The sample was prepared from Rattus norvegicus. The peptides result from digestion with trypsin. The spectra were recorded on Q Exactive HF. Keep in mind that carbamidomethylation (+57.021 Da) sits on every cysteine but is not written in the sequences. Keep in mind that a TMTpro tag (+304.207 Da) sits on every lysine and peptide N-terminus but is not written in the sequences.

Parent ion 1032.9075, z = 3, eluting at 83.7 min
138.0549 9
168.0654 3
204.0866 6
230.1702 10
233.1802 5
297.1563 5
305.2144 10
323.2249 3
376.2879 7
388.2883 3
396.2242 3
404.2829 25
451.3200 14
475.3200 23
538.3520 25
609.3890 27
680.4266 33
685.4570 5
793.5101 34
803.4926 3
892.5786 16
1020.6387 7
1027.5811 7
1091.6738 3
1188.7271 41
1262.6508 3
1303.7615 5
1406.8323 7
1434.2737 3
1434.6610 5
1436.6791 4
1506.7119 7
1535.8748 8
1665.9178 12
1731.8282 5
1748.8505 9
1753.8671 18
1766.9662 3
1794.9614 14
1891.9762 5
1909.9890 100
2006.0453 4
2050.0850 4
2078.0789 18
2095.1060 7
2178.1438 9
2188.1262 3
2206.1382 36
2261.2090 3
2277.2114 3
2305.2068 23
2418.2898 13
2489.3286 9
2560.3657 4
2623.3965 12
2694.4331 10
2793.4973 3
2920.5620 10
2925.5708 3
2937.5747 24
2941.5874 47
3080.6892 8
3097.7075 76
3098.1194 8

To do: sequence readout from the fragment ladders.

With m/z 1032.9075 and charge 3+, the precursor has a neutral mass of 3095.701 Da.

The y-ion series, read from the C-terminus, with a start of 19.018 (water plus a proton):
y1 451.3200: +432.3022 = K(+304.21)
y2 538.3520: +87.0320 = S
y3 609.3890: +71.0370 = A
y4 680.4266: +71.0376 = A
y5 793.5101: +113.0835 = L/I
y6 892.5786: +99.0685 = V
y7 1020.6387: +128.0601 = Q
y8 1091.6738: +71.0351 = A
y9 1188.7271: +97.0533 = P
y10 1303.7615: +115.0344 = D
Subtracting the last y ion from MH+: 1792.95 = a gap of unknown composition

b series, N-terminal end first, starting from the mass of a proton (1.007):
b1 404.2829: +403.2756 = V with the terminal +304.21
b2 475.3200: +71.0371 = A
b4 685.4570: +210.1370 = a gap (could be L/I + P, in either order)
b ion 1406.8323: +721.3753 = a gap of unknown composition
b ion 1535.8748: +129.0425 = E
b ion 2006.0453: +470.1705 = a gap of unknown composition

The complement of y 1303.7615 lies 258.08 from b 1535.8748: a mass that would fit E + E

What the steps support is VA<gap 210.1370><gap 721.3753>E<gap 258.08>DPAQVLAASK; they leave the rest open. Each L may be isoleucine.

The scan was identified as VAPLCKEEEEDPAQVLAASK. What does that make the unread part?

The gap of 210.1370 is PL, calculated 210.137.
The gap of 721.3753 is C(cam)K(tmtpro)E, calculated 721.375.
The gap of 258.08 is EE, calculated 258.085.
Total: 3095.699 Da calculated, 3095.701 Da from the precursor.

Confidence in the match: 99%
Annotated peaks:
int PAQ 297.1563
cleaved tag 305.2144
a1 376.2879
int PAQV 396.2242
b1 404.2829
y1 451.3200
b2 475.3200
y2 538.3520
y3 609.3890
y4 680.4266
b4 685.4570
y5 793.5101
y6 892.5786
y7 1020.6387
y8 1091.6738
y9 1188.7271
y10 1303.7615
b7 1406.8323
b8 1535.8748
b11-NH3 1891.9762
b12 2006.0453
b14-NH3 2188.1262